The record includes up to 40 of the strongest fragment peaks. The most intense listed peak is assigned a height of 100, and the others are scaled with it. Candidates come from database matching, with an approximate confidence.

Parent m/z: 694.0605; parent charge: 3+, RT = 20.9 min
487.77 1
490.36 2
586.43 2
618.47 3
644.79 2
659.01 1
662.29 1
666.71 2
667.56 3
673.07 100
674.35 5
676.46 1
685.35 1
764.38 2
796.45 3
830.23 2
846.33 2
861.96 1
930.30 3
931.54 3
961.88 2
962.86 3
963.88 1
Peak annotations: no assignments
Putative peptide: (tmt)-QGISSM(ox)QESGPK(tmt)K(tmt)
Posterior probability: 90%
Not ruled out: none in contention
Mods: a TMT 6/10/11-plex tag on the N-terminus, oxidation on M6, a TMT 6/10/11-plex tag on K12 and a TMT 6/10/11-plex tag on K13; Precursor error: -0.3 ppm; Backbone bonds with an ion: 0 of 12; Stretches of unproven order: Q1-K13

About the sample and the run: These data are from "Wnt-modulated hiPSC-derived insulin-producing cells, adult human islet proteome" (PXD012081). The biological source of the sample is Homo sapiens. The sample: run type: fraction series; material: hiPSC-derived pancreatic endocrine cells and adult pancreatic islets (mixed in TMT pool); extract: basic pH reversed-phase peptide fraction. Digestion enzyme: trypsin. The instrument in this experiment was Orbitrap Fusion; ions were fragmented by CID. Low-resolution MS/MS; allow 0.5 m/z on fragment masses.